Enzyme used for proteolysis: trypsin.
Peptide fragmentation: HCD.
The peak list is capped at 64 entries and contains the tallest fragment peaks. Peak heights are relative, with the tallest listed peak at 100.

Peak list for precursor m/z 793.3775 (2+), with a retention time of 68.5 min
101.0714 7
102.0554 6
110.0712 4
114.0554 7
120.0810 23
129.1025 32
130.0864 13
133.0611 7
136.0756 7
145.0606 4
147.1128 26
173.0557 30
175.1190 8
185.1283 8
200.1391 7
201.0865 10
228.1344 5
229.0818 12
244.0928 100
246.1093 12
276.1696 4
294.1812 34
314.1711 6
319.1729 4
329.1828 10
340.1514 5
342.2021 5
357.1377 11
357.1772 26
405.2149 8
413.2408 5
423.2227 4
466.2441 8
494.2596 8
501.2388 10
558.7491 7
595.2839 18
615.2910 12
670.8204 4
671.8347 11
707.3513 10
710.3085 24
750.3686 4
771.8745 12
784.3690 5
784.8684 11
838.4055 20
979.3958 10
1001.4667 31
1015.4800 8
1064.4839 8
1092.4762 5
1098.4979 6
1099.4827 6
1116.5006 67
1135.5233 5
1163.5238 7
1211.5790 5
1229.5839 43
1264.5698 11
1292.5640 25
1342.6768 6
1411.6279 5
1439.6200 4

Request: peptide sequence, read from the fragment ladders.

Charge 2+ and m/z 793.3775 put the neutral mass of the precursor at 1584.740 Da.

y series from the C-terminal end, starting value H2O + H+ (19.018):
y1 175.1190: +156.1012 = R
y3 319.1729: +144.0539 = tentatively G + S, order unknown
y4 466.2441: +147.0712 = F
y5 595.2839: +129.0398 = E
y6 710.3085: +115.0246 = D
y7 838.4055: +128.0970 = K
y8 1001.4667: +163.0612 = Y
y9 1116.5006: +115.0339 = D
y10 1229.5839: +113.0833 = L/I
y11 1342.6768: +113.0929 = L/I
Final y -> MH+: 243.07 = tentatively D + Q, or E + N, order unknown

b-ion series, N-terminus onward, starting at 1.007 (a proton):
b(n) 173.0557: +172.0484 = tentatively D + G, order unknown
b(n) 244.0928: +71.0371 = A
b(n) 357.1772: +113.0844 = L/I
b(n) 1411.6279: +1054.4507 = an unresolved gap
End of the b ladder to MH+ - H2O: 156.11 = R

What the steps support is <172.0484>ALLDYKDEF<144.0539>R; they leave the rest open. Any L could be I.

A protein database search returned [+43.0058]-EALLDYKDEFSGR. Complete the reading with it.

The gap of 172.0484 is [+43.0058]-E, calculated 172.048.
The gap of 144.0539 is SG, calculated 144.053.
The whole peptide comes to 1584.742 Da, against 1584.740 measured.

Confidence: 0.99
Identified fragments:
175.12 → y1
319.17 → y3
466.24 → y4
595.28 → y5
710.31 → y6
838.41 → y7
1001.47 → y8
501.24 → y8++
1116.50 → y9
558.75 → y9++
1229.58 → y10
615.29 → y10++
1342.68 → y11
671.83 → y11++
707.35 → y12++
173.06 → b1
244.09 → b2
357.18 → b3
1411.63 → b12
1098.50 → y9-H2O
1099.48 → y9-NH3
1211.58 → y10-H2O
145.06 → a1
329.18 → a3
784.37 → parent-H2O++
784.87 → parent-NH3++
185.13 → internal AL
342.20 → internal LLD
413.24 → internal ALLD
102.06 → imm. E
120.08 → imm. F
136.08 → imm. Y